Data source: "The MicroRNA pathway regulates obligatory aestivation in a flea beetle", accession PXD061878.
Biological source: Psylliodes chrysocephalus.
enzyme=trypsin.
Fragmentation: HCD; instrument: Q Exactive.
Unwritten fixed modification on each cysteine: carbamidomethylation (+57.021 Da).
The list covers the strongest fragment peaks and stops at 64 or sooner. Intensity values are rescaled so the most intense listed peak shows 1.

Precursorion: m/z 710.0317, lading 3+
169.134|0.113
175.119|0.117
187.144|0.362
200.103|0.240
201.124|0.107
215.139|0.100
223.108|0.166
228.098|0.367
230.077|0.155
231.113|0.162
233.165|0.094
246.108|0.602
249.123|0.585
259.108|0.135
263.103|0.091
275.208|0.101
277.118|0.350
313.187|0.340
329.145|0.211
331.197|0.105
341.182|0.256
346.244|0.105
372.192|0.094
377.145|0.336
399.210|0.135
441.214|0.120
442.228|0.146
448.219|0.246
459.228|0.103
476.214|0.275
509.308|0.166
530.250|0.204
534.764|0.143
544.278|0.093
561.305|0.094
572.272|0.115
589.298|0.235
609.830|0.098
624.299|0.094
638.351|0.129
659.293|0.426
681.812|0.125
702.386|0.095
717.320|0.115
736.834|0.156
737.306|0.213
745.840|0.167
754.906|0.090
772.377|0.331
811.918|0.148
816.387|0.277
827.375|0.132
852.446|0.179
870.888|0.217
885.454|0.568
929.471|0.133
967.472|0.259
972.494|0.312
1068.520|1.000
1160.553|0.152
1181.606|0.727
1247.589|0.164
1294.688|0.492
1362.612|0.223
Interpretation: SGTIFDNVLITDDVEYAKK, probability 0.99
PTMs: none; Monoisotopic mass: 2127.0736 Da; Share of listed intensity explained: 52%; Backbone bonds with an ion: 12 of 18; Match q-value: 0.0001; Protein match: Calreticulin (PSYICH_LOCUS3617, A0A9P0CJQ3); Position in protein: 322-340; Species: Psylliodes chrysocephalus; Residues whose order the peaks leave open: S1-T3, D6-V8, D13-V14
Marked peaks:
1068.520 y9
1181.606 y10
246.108 b3
885.454 y15++
1294.688 y11
228.098 b3-H2O
187.144 internal TI-CO
377.145 internal FDN
816.387 b8-H2O
476.214 internal FDNV
967.472 y8
341.182 b4-H2O
329.145 internal DNV
852.446 y7
509.308 y4
230.077 internal DN
811.918 y14++
442.228 internal DNVL
534.764 y9++
929.471 b9-H2O
638.351 y5
717.320 b7-H2O
346.244 y3
275.208 y2
215.139 internal TI
263.103 internal FD
Likely co-fragmented peptide: EFLSYQDSGMSLIEMSHR/3 at m/z 710.66, with y1 175.119, b2 277.118, y3 399.210, y4 530.250, y5 659.293, y6 772.377, y8 972.494, y10 1160.553, y11 1247.589, y12 1362.612